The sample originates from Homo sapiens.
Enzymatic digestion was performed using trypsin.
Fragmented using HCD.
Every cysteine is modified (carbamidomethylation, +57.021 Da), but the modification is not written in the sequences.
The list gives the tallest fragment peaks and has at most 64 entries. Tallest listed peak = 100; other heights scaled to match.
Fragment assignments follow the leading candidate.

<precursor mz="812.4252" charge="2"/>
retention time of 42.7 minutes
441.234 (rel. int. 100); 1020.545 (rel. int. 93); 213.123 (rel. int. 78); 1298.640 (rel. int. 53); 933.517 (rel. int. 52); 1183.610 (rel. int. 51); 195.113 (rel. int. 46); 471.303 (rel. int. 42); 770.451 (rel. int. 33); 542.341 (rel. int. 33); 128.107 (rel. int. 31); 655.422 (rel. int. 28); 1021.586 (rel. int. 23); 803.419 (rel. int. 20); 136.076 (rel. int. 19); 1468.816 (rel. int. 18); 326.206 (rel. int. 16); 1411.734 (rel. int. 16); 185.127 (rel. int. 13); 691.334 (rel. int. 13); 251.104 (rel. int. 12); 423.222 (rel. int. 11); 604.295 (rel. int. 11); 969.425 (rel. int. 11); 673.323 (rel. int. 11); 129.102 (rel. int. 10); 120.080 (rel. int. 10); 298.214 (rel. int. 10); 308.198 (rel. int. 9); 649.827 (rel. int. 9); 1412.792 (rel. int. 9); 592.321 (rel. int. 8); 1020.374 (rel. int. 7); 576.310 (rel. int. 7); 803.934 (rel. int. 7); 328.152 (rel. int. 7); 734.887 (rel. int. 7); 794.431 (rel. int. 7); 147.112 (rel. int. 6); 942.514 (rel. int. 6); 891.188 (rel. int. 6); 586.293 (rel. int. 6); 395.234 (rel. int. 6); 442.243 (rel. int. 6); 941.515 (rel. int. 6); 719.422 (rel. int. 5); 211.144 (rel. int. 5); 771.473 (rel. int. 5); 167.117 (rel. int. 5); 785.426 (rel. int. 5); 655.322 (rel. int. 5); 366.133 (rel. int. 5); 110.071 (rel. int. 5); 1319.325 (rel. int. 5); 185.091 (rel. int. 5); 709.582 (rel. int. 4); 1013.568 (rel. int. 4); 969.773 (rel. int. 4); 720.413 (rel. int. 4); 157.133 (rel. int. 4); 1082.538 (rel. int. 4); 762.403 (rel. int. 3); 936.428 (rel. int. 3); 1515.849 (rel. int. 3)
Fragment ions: y1 147.112, y4 471.303, y5 542.341, y6 655.422, y7 770.451, y8 933.517, y9 1020.545, y10 1183.610, y11 1298.640, y11++ 649.827, y12 1411.734, y13++ 734.887, b2 213.123, b3 326.206, b4 441.234, b5 604.295, b6 691.334, b8 969.425, y1-H2O 129.102, b2-H2O 195.113, b3-H2O 308.198, b4-H2O 423.222, b5-H2O 586.293, b6-H2O 673.323, a1 128.107, a2 185.127, a3 298.214, parent-H2O++ 803.419, int. YS 251.104, immonium Y 136.076
Possible sequences:
1) (ac)-LGLDYSYDLAPRAK | very high, 99%
Calculated mass: 1622.8304 Da
Explained intensity: 80%
From protein: Phospholipase B-like 1 (PLBD1, Q6P4A8)
Protein positions: 422-435
Species: Homo sapiens
Precursor neutral mass: 1622.836 Da
Residues whose order the peaks leave open: P11-A13